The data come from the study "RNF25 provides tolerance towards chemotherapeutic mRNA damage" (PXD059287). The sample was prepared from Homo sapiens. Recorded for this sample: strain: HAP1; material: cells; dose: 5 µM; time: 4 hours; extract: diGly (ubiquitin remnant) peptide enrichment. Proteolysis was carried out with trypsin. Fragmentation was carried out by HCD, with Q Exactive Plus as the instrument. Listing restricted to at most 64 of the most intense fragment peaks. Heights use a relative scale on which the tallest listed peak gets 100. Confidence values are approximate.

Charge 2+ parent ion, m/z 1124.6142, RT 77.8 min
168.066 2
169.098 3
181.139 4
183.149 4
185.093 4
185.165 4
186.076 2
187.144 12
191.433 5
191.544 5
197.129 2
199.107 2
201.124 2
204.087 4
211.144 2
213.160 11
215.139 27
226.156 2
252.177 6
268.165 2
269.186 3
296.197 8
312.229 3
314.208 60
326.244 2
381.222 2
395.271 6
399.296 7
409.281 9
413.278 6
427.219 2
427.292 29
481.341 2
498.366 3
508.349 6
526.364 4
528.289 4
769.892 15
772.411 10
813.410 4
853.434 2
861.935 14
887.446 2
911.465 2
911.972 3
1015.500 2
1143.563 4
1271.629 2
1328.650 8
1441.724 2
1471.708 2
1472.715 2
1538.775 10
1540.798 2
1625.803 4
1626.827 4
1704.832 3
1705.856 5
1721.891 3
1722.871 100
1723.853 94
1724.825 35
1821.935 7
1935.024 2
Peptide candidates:
1) TIVLVPSPLGQQQDMIFEAR[Label:13C(6)] (prob. 99%)
Elemental formula: C94[13C]6H164N26O30S; Error: +4.9 ppm; Bonds covered: 17 of 19; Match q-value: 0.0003; Source protein: Sperm-associated antigen 5 (SPAG5, Q96R06); Protein positions: 129-148; Protein's organism: Homo sapiens; Measured neutral mass: 2247.214 Da
Identified fragments:
168.066 2 ?
169.098 3 ?
181.139 4 y1
183.149 4 internal PL-CO
185.093 4 internal PS
185.165 4 internal IV-CO
186.076 2 ?
187.144 12 a2
191.433 5 ?
191.544 5 ?
197.129 2 b2-H2O
199.107 2 ?
201.124 2 ?
204.087 4 ?
211.144 2 internal PL
213.160 11 internal IV
215.139 27 b2
226.156 2 ?
252.177 6 y2
268.165 2 internal PLG
269.186 3 ?
296.197 8 b3-H2O
312.229 3 internal VLV
314.208 60 b3
326.244 2 internal IVL
381.222 2 y3
395.271 6 ?
399.296 7 a4
409.281 9 b4-H2O
413.278 6 ?
427.219 2 ?
427.292 29 b4
481.341 2 ?
498.366 3 a5
508.349 6 b5-H2O
526.364 4 b5
528.289 4 y4
769.892 15 y13^2+
772.411 10 y6
813.410 4 y14^2+
853.434 2 y15-NH3^2+
861.935 14 y15^2+
887.446 2 y7
911.465 2 y16^2+
911.972 3 y16^2+ isotope
1015.500 2 y8
1143.563 4 y9
1271.629 2 y10
1328.650 8 y11
1441.724 2 y12
1471.708 2 ?
1472.715 2 ?
1538.775 10 y13
1540.798 2 ?
1625.803 4 y14
1626.827 4 ?
1704.832 3 y15-H2O
1705.856 5 y15-NH3
1721.891 3 ?
1722.871 100 y15
1723.853 94 ?
1724.825 35 ?
1821.935 7 y16
1935.024 2 y17